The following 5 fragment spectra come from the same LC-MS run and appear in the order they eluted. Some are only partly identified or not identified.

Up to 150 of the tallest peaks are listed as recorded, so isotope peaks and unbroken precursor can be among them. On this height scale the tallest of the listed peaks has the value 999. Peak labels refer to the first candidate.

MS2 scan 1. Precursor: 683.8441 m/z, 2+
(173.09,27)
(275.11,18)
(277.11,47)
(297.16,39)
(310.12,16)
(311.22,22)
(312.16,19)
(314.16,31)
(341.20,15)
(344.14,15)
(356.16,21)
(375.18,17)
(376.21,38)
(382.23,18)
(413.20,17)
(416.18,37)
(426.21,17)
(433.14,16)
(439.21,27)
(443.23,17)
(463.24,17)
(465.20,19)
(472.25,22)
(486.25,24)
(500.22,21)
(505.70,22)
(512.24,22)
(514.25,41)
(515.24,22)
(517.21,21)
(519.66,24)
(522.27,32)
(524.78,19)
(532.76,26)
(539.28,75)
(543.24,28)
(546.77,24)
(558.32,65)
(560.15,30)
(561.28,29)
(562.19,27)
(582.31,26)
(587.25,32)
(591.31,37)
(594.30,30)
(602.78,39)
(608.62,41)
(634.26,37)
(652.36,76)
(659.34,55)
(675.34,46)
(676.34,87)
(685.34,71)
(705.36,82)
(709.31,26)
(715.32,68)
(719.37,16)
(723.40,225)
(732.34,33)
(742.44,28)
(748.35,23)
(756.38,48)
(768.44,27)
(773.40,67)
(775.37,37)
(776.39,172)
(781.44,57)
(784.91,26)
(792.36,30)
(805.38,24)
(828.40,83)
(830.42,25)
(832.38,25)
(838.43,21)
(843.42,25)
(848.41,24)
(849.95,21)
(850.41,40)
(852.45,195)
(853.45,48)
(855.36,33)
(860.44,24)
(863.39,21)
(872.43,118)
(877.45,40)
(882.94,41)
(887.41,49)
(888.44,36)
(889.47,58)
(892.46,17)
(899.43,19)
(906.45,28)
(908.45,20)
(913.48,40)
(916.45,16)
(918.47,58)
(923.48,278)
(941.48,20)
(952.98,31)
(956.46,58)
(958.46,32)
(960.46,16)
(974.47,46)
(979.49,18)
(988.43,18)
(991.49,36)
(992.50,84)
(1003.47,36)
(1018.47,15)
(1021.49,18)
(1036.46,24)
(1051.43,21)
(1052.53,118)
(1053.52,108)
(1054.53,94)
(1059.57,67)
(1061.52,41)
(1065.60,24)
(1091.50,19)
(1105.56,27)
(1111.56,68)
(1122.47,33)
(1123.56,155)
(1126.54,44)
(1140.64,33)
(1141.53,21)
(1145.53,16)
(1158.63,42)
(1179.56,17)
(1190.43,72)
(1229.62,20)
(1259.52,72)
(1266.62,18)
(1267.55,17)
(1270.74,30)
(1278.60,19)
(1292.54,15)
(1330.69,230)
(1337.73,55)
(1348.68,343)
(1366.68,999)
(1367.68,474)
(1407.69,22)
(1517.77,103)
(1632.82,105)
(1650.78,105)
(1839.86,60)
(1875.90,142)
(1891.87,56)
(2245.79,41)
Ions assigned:
* 376.21 = y3
* 539.28 = y4
* 652.36 = y5
* 723.40 = y6
* 852.45 = y7
* 923.48 = y8
* 1052.53 = y9
* 1123.56 = y10
* 515.24 = b5
* 715.32 = b7
* 828.40 = b8
* 991.49 = b9
* 906.45 = y8-NH3
* 1105.56 = y10-H2O
* 297.16 = b3-H2O
* 974.47 = b9-NH3
* 675.34 = prec-NH3++
* 1366.68 = prec
* 853.45 = y7 isotope
* 1367.68 = prec isotope
Call: SK(fo)AEAEALYQTK
Assignment confidence: likely, 80%
Other candidates: (fo)-SKAEAEALYQTK - unlikely, 5%
Measured neutral mass: 1365.674 Da

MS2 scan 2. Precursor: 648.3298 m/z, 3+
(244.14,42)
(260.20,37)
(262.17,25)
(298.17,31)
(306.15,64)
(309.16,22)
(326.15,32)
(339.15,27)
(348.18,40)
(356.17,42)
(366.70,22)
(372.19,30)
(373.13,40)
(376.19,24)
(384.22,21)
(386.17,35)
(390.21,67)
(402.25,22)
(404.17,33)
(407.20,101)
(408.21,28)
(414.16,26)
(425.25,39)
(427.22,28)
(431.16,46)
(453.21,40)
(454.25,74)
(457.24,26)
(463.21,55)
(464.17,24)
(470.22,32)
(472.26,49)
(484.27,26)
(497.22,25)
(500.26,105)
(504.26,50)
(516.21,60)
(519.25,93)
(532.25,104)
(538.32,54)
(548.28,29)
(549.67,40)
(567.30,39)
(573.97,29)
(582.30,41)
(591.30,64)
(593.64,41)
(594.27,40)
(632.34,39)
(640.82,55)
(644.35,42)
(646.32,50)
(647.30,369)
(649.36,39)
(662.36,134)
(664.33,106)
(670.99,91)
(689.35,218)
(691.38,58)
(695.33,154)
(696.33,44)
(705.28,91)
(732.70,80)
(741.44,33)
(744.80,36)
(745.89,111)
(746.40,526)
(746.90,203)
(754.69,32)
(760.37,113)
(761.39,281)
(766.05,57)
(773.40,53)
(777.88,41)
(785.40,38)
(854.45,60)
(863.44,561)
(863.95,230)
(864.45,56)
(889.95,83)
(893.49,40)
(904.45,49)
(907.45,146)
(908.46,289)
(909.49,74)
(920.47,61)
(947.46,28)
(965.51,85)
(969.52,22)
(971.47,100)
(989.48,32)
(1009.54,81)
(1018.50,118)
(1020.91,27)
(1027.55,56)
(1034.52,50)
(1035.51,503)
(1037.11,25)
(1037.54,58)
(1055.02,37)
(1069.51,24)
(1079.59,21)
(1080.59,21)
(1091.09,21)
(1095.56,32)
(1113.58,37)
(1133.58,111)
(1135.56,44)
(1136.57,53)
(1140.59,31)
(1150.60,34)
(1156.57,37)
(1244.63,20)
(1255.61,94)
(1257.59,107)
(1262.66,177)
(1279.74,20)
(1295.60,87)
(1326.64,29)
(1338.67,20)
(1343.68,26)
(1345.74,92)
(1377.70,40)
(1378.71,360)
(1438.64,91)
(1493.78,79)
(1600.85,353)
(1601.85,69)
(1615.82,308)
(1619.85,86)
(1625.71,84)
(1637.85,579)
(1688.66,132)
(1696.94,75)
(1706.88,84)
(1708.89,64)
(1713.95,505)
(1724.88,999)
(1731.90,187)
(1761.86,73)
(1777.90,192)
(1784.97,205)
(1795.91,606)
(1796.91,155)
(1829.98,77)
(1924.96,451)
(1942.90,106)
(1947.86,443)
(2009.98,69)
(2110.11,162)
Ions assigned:
* 760.37 = y6
* 907.45 = y7
* 1035.51 = y8
* 1262.66 = y10
* 1377.70 = y11
* 689.35 = y11++
* 745.89 = y12++
* 1637.85 = y13
* 1724.88 = y14
* 1795.91 = y15
* 306.15 = b3
* 453.21 = b4
* 372.19 = y6-NH3++
* 1018.50 = y8-NH3
* 1619.85 = y13-H2O
* 1706.88 = y14-H2O
* 854.45 = y14-NH3++
* 1777.90 = y15-H2O
* 548.28 = b5-H2O
* 889.95 = b15-H2O++
* 376.19 = int FID
* 463.21 = int SFID
* 1796.91 = y15 isotope
Call: FASFIDKVQFLEQQN(deam)K
Assignment confidence: possible, 50%
Other candidates: FASFIDKVQFLEQ(deam)QNK - unlikely, 20%; FASFIDKVQFLEQQ(deam)NK - unlikely, 10%
Measured neutral mass: 1941.968 Da

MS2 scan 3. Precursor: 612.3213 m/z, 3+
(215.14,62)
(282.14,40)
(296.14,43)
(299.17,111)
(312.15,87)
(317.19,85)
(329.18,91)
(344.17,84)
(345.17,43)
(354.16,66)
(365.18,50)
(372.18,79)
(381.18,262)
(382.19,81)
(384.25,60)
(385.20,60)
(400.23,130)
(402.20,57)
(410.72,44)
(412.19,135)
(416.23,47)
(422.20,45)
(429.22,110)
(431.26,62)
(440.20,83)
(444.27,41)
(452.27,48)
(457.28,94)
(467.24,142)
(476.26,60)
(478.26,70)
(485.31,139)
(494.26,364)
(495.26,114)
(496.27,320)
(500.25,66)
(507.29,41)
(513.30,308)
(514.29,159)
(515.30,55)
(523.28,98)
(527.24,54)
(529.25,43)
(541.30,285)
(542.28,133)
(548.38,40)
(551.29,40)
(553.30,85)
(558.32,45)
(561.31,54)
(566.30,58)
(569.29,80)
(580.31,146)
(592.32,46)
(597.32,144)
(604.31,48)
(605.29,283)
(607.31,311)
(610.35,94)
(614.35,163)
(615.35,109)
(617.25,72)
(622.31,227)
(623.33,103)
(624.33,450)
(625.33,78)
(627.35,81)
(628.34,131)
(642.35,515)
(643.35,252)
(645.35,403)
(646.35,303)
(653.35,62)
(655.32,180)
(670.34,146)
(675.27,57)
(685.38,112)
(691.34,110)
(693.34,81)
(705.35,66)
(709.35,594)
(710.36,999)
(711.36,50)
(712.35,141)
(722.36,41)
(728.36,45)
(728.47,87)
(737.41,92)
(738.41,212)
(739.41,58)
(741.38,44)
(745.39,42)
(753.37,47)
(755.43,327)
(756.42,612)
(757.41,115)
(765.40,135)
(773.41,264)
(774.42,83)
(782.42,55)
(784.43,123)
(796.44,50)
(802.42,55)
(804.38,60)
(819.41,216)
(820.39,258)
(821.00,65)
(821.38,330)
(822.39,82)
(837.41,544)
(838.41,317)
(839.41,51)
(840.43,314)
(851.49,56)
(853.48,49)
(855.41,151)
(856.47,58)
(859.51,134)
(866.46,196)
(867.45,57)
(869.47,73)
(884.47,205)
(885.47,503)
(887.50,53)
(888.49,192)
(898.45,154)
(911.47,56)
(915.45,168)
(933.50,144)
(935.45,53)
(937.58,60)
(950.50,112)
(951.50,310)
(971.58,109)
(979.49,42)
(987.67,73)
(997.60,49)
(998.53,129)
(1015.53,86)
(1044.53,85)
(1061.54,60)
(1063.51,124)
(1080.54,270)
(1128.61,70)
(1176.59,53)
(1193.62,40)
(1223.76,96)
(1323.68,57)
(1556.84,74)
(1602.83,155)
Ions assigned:
* 381.18 = y3
* 494.26 = y4
* 622.31 = y5
* 709.35 = y6
* 837.41 = y7
* 950.50 = y8
* 215.14 = b2
* 400.23 = b4
* 513.30 = b5
* 642.35 = b6
* 755.43 = b7
* 884.47 = b8
* 476.26 = y4-H2O
* 558.32 = y5-CH4SO
* 604.31 = y5-H2O
* 605.29 = y5-NH3
* 645.35 = y6-CH4SO
* 691.34 = y6-H2O
* 773.41 = y7-CH4SO
* 819.41 = y7-H2O
* 820.39 = y7-NH3
* 467.24 = y8-NH3++
* 1061.54 = y9-H2O
* 1602.83 = y14-NH3
* 496.27 = b5-NH3
* 624.33 = b6-H2O
* 625.33 = b6-NH3
* 737.41 = b7-H2O
* 738.41 = b7-NH3
* 866.46 = b8-H2O
* 867.45 = b8-NH3
* 1323.68 = b12-NH3
* 485.31 = a5
* 614.35 = a6
* 856.47 = a8
* 329.18 = int LQS
* 382.19 = y3 isotope
* 495.26 = y4 isotope
* 615.35 = a6 isotope
* 643.35 = b6 isotope
* 646.35 = y6-CH4SO isotope
* 710.36 = y6 isotope
* 711.36 = y6 2nd isotope
* 739.41 = b7-NH3 isotope
* 756.42 = b7 isotope
* 821.38 = y7-NH3 isotope
* 822.39 = y7-NH3 2nd isotope
* 838.41 = y7 isotope
* 839.41 = y7 2nd isotope
* 885.47 = b8 isotope
* 951.50 = y8 isotope
Call: TLQGLEIELQSQLSM(ox)K as its M+1 isotope
Assignment confidence: probable, 90%
Modified residues: oxidation on M15; Chemical formula: C78H136N20O28S; Measured neutral mass: 1833.942 Da (M+1 peak); Order taken from the database: T1-L2, Q3-G4, S14-K16

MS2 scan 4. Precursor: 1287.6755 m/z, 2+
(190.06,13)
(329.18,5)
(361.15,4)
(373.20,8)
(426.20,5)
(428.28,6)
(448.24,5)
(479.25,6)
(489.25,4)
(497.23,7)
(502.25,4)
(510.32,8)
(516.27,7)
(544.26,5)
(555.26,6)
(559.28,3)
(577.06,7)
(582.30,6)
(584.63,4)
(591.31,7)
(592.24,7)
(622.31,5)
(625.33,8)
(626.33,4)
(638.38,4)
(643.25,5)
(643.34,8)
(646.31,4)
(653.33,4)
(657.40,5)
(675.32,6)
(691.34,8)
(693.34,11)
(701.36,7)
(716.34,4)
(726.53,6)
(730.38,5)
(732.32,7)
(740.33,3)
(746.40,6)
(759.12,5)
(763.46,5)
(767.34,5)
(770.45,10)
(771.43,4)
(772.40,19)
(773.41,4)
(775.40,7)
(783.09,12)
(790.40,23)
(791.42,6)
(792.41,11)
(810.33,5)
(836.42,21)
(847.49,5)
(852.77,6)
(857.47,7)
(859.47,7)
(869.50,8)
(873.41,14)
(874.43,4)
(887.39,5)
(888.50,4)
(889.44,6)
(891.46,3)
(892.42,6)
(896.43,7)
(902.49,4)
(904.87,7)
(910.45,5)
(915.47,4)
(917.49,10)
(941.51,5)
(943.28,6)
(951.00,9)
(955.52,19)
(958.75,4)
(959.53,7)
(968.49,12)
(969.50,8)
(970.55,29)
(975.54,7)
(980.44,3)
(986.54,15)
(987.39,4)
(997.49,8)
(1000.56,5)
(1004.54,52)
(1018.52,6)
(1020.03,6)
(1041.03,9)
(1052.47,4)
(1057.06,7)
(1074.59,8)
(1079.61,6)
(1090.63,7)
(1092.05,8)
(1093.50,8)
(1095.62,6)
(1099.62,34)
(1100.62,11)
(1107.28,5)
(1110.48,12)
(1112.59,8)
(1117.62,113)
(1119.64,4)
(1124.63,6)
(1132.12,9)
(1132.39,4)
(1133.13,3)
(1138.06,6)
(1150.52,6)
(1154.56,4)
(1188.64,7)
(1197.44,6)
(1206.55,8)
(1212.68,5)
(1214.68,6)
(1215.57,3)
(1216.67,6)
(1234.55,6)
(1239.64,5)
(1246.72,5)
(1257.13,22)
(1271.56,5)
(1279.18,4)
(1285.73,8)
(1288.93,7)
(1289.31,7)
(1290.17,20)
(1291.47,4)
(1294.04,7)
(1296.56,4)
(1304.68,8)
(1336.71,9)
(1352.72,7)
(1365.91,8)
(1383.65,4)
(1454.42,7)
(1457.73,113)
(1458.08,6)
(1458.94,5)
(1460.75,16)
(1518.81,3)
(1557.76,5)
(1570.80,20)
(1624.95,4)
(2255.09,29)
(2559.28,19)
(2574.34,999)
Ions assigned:
* 622.31 = y6
* 1018.52 = y10
* 1188.64 = y12
* 1457.73 = y15
* 1570.80 = y16
* 1057.06 = y21++
* 691.34 = b7
* 790.40 = b8
* 891.46 = b9
* 1004.54 = b10
* 1117.62 = b11
* 1214.68 = b12
* 772.40 = b8-H2O
* 874.43 = b9-NH3
* 986.54 = b10-H2O
* 1099.62 = b11-H2O
* 2574.34 = prec
* 329.18 = int VQT
* 497.23 = int PGDGIG
* 1100.62 = b11-H2O isotope
Call: FTGGVQTVTLIPGDGIGPEISAAVM(ox)K
Assignment confidence: unlikely, 30%
Other candidates: FTGGVQTVTLIP(ox)GDGIGPEISAAVMK - unlikely, 25%
Measured neutral mass: 2573.336 Da

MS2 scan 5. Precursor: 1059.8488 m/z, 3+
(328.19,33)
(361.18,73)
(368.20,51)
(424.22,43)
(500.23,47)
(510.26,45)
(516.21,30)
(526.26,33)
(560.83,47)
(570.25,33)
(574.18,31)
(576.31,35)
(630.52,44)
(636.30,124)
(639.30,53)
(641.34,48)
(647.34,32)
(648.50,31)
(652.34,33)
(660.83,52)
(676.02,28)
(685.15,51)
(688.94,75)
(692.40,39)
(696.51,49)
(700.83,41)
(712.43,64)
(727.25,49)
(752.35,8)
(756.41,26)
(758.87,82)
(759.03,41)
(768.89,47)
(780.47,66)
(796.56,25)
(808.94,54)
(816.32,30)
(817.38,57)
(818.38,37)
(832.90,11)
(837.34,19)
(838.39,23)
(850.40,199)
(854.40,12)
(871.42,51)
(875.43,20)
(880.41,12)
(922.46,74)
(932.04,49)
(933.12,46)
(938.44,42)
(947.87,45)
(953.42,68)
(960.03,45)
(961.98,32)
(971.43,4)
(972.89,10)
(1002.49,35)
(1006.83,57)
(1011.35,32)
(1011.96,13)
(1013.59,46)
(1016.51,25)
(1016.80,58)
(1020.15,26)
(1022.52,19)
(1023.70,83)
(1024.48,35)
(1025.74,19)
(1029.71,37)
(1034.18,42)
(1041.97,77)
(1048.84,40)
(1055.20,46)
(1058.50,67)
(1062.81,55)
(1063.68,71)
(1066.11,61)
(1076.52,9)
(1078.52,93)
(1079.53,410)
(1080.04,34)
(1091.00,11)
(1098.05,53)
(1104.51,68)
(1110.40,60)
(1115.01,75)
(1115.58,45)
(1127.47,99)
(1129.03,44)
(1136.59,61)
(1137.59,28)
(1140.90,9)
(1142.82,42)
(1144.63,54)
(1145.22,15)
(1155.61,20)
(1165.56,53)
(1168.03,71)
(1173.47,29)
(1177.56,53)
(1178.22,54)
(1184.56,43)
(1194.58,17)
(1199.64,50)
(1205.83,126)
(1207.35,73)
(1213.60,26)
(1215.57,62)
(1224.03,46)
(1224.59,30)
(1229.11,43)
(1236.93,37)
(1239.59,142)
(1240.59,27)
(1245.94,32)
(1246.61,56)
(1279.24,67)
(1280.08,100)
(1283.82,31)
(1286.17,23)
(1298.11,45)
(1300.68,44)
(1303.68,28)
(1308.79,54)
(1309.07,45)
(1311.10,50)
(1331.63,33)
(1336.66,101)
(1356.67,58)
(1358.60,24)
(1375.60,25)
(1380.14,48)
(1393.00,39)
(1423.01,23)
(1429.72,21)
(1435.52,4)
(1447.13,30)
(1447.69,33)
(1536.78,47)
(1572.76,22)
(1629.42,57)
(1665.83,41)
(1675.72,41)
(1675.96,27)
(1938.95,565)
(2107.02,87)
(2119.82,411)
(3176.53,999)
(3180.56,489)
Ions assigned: no assignments
Call: no peptide assigned
Measured neutral mass: 3176.525 Da

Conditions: The sample material stems from Homo sapiens. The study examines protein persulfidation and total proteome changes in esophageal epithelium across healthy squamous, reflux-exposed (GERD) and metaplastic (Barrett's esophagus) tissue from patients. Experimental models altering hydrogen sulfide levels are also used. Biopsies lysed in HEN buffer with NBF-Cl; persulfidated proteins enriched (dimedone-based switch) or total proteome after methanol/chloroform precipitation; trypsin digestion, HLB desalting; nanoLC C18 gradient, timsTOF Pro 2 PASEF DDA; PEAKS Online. Proteins were subjected to digestion with trypsin. Tandem mass spectra were obtained on timsTOF Pro 2.